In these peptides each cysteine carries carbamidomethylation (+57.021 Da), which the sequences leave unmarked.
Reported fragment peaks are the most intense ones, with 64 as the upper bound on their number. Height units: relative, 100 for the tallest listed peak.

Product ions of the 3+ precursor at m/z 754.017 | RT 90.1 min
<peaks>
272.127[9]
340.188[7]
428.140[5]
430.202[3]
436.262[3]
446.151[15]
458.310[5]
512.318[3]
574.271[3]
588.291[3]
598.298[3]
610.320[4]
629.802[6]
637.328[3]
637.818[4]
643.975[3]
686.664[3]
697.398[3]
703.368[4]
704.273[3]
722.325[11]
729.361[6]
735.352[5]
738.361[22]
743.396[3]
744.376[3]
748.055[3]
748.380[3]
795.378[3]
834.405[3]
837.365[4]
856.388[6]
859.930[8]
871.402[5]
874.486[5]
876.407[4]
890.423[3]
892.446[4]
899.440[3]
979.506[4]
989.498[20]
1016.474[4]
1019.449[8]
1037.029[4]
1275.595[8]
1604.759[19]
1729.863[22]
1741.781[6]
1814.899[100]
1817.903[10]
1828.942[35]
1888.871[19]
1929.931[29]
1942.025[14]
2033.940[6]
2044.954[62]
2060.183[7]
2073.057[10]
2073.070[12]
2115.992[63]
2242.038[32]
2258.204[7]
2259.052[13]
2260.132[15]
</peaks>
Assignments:
- y14, 1814.90
- y17, 2115.99
- y16, 2044.95
- y15, 1929.93
- y11++, 738.36
- y12, 1604.76
- b5, 446.15
- y7, 1019.45
- y9, 1275.60
- PIE internal, 340.19
- y11-H2O++, 729.36
- y6, 856.39
- b5-H2O, 428.14
- y8++, 574.27
- y14-NH3++, 899.44
- y4, 598.30
Assignment: GSADDPIESIQKYEEEFFR
Estimated confidence: almost certain, 99%
Formula: C100H146N24O36
Bond coverage: 11 of 18
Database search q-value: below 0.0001
Observed mass: 2259.029 Da

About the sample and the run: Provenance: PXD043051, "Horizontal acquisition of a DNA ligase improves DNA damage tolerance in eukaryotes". Species: Adineta vaga. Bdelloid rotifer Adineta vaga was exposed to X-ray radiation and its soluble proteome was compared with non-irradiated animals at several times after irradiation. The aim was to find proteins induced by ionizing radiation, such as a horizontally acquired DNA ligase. Sample details: material: whole animal soluble protein extract. The protein sample was treated with trypsin for digestion. Instrument = timsTOF Pro.